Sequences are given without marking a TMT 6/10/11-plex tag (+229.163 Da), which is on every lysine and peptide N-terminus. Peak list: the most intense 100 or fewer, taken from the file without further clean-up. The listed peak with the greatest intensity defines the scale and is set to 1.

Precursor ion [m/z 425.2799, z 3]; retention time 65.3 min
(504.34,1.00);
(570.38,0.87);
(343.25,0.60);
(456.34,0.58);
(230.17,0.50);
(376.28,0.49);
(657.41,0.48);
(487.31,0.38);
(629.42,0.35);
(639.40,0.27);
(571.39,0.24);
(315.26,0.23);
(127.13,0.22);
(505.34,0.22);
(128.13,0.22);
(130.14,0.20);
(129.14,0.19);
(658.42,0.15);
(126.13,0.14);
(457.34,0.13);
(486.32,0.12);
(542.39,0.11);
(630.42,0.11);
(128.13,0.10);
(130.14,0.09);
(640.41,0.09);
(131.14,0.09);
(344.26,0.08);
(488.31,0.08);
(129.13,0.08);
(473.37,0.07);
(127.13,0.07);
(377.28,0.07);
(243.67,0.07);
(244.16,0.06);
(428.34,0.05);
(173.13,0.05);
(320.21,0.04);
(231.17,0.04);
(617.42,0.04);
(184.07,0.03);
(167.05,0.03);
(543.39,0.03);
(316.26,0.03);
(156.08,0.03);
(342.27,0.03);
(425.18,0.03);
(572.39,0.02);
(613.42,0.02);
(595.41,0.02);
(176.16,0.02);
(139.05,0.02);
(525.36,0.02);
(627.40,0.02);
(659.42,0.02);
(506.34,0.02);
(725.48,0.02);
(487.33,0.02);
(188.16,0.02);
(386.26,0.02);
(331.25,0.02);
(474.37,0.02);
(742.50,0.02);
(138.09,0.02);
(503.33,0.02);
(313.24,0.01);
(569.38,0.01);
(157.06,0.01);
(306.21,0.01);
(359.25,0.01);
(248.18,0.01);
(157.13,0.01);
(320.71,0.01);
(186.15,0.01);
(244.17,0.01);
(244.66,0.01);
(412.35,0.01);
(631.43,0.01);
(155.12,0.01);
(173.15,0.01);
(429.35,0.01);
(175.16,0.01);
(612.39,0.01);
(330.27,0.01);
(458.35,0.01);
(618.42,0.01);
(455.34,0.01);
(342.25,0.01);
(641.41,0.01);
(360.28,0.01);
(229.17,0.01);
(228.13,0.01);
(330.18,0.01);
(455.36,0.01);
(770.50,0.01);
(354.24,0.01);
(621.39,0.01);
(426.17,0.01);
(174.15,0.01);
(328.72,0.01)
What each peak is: y1+ at 376.28, y2+ at 504.34, y3+ at 617.42, b1+ at 343.25, b2+ at 456.34, b3+ at 570.38, b4+ at 657.41, b5+ at 770.50, y1-NH3+ at 359.25, y2-H2O+ at 486.32, y2-NH3+ at 487.31, y2-NH3++ at 244.16, b4-H2O+ at 639.40, a1+ at 315.26, a2+ at 428.34, a3+ at 542.39, a4+ at 629.42, a5+ at 742.50, int LN at 228.13, whole tag at 230.17, reporter at 126.13, reporter at 127.13, reporter at 127.13, reporter at 128.13, reporter at 128.13, reporter at 129.13, reporter at 129.14, reporter at 130.14, reporter at 130.14, reporter at 131.14, whole tag isotope at 231.17, y2-NH3++ isotope at 244.66, a1+ isotope at 316.26, b1+ isotope at 344.26, y1+ isotope at 377.28, a2+ isotope at 429.35, b2+ isotope at 457.34, b2+ 2nd isotope at 458.35, y2-H2O+ isotope at 487.33, y2-NH3+ isotope at 488.31, y2+ isotope at 505.34, y2+ 2nd isotope at 506.34, a3+ isotope at 543.39, b3+ isotope at 571.39, b3+ 2nd isotope at 572.39, y3+ isotope at 618.42, a4+ isotope at 630.42, a4+ 2nd isotope at 631.43, b4-H2O+ isotope at 640.41, b4-H2O+ 2nd isotope at 641.41, b4+ isotope at 658.42, b4+ 2nd isotope at 659.42
Proposed sequence: ILNSIQK [90%]
PTMs: only the fixed ones; Formula: C52[13C]8H106N12[15N]2O15; Error: +0.6 ppm; Share of listed intensity explained: 91%; Bonds covered: 6 of 6; Order not fixed by the main ion series: none

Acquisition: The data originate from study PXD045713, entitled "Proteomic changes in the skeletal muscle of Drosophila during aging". This one is from Drosophila melanogaster. Experimental condition: run type: fraction series; strain: w1118; material: thorax (skeletal muscle), male; mixed conditions: age 1 week and 8 weeks; fraction: 13. Enzyme used for proteolysis: trypsin. Spectra were acquired by HCD fragmentation; the instrument was Orbitrap Fusion.